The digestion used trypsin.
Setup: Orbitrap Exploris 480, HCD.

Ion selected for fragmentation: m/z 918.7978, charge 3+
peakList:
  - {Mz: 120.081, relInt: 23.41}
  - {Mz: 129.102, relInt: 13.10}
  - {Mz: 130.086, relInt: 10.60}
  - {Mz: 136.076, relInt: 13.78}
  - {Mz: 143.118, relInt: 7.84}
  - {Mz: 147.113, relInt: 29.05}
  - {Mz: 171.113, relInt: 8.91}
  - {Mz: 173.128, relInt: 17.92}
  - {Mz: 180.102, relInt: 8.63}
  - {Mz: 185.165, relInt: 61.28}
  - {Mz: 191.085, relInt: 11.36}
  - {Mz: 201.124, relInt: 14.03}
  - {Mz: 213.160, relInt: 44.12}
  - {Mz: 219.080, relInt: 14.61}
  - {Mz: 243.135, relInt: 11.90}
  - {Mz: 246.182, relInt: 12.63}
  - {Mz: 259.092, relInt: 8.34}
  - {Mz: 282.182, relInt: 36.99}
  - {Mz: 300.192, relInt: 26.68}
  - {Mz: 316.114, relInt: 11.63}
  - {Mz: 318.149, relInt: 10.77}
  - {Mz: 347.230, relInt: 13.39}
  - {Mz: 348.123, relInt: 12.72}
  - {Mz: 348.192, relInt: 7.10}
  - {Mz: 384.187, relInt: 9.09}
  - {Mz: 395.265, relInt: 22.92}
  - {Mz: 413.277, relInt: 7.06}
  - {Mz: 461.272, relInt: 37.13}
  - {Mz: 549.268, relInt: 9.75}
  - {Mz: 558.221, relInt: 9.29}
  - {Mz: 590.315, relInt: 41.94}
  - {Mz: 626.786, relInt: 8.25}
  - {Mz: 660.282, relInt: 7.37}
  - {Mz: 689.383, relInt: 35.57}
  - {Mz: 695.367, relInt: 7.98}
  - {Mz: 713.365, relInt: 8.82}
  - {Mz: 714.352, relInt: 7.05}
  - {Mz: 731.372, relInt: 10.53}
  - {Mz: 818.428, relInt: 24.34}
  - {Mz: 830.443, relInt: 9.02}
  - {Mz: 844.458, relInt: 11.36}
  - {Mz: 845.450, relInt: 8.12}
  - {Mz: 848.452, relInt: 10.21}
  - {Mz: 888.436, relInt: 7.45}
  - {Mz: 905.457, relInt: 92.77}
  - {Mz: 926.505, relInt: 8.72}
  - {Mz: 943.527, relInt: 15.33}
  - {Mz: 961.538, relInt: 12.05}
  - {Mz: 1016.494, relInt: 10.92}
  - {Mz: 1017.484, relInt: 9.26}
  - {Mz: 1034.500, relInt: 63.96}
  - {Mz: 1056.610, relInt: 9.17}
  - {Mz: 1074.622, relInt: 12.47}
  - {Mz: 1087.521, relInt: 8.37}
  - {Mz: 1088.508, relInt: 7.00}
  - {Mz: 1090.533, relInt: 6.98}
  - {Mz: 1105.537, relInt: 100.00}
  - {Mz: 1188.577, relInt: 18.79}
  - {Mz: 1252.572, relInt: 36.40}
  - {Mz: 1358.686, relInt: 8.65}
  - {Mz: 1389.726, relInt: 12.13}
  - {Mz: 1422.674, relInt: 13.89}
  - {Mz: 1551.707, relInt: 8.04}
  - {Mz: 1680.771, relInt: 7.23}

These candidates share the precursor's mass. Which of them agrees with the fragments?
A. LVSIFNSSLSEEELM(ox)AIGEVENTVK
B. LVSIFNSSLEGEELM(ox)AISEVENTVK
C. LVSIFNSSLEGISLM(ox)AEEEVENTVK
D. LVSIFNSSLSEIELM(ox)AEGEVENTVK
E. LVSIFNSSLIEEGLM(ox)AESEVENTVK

Answer: E, LVSIFNSSLIEEGLM(ox)AESEVENTVK. b and y ion matches: 12 for A, 13 for B, 12 for C, 12 for D and 21 for E.

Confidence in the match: almost certain
Peak identities: 147.113 is y1 +K; 246.182 is y2 +V; 347.230 is y3 +T; 461.272 is y4 +N; 590.315 is y5 +E; 689.383 is y6 +V; 818.428 is y7 +E; 905.457 is y8 +S; 1034.500 is y9 +E; 1105.537 is y10 +A; 1252.572 is y11 +M(ox); 626.786 is y11 2+; 1422.674 is y13 +GL; 1680.771 is y15 +EE; 213.160 is b2 +LV; 300.192 is b3 +S; 413.277 is b4 +I; 848.452 is b8; 961.538 is b9 +L; 1074.622 is b10 +I; 1389.726 is b13 +EEG; 129.102 is y1-H2O; 130.086 is y1-NH3; 888.436 is y8-NH3; 1016.494 is y9-H2O; 1087.521 is y10-H2O; 1088.508 is y10-NH3; 1188.577 is y11-CH4SO; 1358.686 is y13-CH4SO; 282.182 is b3-H2O; 395.265 is b4-H2O; 830.443 is b8-H2O; 943.527 is b9-H2O; 1056.610 is b10-H2O; 185.165 is a2; 143.118 is int(GL-CO); 171.113 is int(GL); 173.128 is int(SI-CO); 191.085 is int(M(ox)A-CO); 201.124 is int(SI); 219.080 is int(M(ox)A); 243.135 is int(IE); 259.092 is int(EE); 316.114 is int(EEG); 318.149 is int(GLM(ox)); 348.123 is int(M(ox)AE); 348.192 is int(SIF); 120.081 is F immonium